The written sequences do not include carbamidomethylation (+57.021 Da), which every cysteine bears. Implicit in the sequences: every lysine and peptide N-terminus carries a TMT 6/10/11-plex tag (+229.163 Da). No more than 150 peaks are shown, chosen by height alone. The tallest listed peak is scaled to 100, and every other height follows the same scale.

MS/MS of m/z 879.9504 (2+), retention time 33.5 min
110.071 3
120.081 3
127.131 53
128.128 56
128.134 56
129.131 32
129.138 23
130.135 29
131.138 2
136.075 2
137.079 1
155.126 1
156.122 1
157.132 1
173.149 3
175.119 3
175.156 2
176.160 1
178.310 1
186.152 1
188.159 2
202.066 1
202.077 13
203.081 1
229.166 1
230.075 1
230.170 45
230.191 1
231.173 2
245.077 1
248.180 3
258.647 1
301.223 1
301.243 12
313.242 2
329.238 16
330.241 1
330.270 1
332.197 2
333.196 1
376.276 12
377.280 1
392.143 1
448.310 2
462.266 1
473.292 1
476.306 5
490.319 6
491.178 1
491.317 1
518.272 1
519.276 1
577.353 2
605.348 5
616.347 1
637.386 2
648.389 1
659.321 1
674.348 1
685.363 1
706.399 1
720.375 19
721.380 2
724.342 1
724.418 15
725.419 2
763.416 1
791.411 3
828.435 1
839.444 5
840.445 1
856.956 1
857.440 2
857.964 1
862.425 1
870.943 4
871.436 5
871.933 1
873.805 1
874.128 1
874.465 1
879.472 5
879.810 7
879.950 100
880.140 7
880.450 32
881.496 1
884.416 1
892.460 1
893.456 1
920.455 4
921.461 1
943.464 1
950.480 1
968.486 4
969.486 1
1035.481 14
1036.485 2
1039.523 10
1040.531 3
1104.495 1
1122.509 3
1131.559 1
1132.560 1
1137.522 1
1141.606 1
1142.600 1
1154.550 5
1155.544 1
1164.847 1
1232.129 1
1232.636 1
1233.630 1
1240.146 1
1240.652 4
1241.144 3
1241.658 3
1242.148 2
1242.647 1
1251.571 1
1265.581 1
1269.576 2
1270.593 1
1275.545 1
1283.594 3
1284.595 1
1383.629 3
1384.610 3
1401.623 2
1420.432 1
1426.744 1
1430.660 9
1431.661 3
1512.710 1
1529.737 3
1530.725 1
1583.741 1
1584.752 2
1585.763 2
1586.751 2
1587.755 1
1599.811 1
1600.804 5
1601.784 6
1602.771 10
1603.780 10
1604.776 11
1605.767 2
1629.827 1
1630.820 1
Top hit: VFEDAEDSFNK
Confidence in the match: 0.99
Competing matches: none
Modifications: only the fixed ones; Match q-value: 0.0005; Neutral mass: 1757.886 Da; Residues the ladder does not order: none
Annotated peaks: F immonium 120.08; reporter ion 127.13; reporter ion 128.13; reporter ion 128.13; reporter ion 129.13; reporter ion 129.14; reporter ion 130.14; reporter ion 131.14; whole tag 230.17; whole tag+i 231.17; int. ED 245.08; a1 301.24; b1 329.24; b1+i 330.24; y1 376.28; y1+i 377.28; int. FED 392.14; a2 448.31; y2-NH3 473.29; b2 476.31; y2 490.32; a3 577.35; b3 605.35; y3 637.39; b4 720.38; b4+i 721.38; y4 724.42; y4+i 725.42; a5 763.42; b5 791.41; y5 839.44; y5+i 840.45; prec-H2O²⁺ 870.94; prec²⁺ 879.95; prec²⁺+i 880.45; a6 892.46; a6+i 893.46; b6 920.46; b6+i 921.46; y6-H2O 950.48; y6 968.49; y6+i 969.49; b7 1035.48; b7+i 1036.49; y7 1039.52; y7+i 1040.53; b8-H2O 1104.50; b8 1122.51; y8-NH3 1137.52; y8 1154.55; y8+i 1155.54; b9-H2O 1251.57; y9-H2O 1265.58; b9 1269.58; y9 1283.59; y9+i 1284.60; b10 1383.63; y10 1430.66; y10+i 1431.66

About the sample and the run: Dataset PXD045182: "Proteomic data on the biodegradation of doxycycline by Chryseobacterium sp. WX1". The sample was taken from Chryseobacterium sp. P567. Sample conditions: strain: WX1; material: cells; time: 24 h; medium: doxycycline degradation medium. Digested with trypsin. Setup: Orbitrap Exploris 480, HCD.